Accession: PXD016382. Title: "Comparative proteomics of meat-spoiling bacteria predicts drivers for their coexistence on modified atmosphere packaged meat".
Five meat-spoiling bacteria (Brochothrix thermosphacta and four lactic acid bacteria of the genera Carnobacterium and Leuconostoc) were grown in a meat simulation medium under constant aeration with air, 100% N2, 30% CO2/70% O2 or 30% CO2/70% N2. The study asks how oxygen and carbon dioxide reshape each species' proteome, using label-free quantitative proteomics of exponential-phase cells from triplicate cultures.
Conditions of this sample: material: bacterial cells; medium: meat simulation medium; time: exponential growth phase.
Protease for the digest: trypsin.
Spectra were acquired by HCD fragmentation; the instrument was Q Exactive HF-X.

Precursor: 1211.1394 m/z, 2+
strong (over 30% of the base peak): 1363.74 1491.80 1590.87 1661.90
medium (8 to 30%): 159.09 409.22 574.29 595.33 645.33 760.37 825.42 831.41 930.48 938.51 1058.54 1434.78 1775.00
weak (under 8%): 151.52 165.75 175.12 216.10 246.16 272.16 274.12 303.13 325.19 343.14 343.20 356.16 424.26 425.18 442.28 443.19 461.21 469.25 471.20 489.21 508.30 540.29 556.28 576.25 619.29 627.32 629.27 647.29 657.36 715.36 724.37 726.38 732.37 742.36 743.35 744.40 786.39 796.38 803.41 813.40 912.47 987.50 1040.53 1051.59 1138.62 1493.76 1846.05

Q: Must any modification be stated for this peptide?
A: No, there is none to report.

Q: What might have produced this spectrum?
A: WSSQSALAVGAPQSLITESVYAR (very high, 98%)

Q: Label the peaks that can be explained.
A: y14 at 1491.80, y12 at 1363.74, y15 at 1590.87, y16 at 1661.90, y13 at 1434.78, y7 at 825.42, y5 at 595.33, b8 at 831.41, b9 at 930.48, y17 at 1775.00, y3 at 409.22, b7 at 760.37, y8 at 938.51, b11 at 1058.54, immonium W at 159.09, b9-H2O at 912.47, b8-H2O at 813.40, y6 at 724.37, b4 at 489.21, b7-H2O at 742.36, b6 at 647.29, y1 at 175.12, y10 at 1138.62, b11-H2O at 1040.53, b6-H2O at 629.27, y2 at 246.16, b2 at 274.12, int. SALA at 343.20, y9 at 1051.59, a7 at 732.37, y4 at 508.30, b10 at 987.50, b7-NH3 at 743.35, int. SSQ at 303.13, int. VGAP at 325.19, a6 at 619.29, b4-H2O at 471.20, b5 at 576.25, b3-H2O at 343.14, a8 at 803.41, int. SAL at 272.16, int. SQ at 216.10

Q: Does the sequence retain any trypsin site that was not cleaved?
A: None present.

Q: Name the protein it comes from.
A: 6-phosphogluconate dehydrogenase, decarboxylating (gndA, A0AB35FZZ9, Leuconostoc gelidum), residues 268 to 290 (not unique: other genes encoding it, 2).

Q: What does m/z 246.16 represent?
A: That peak, m/z 246.16, is y2: the last 2 residues (AR), charge 1+.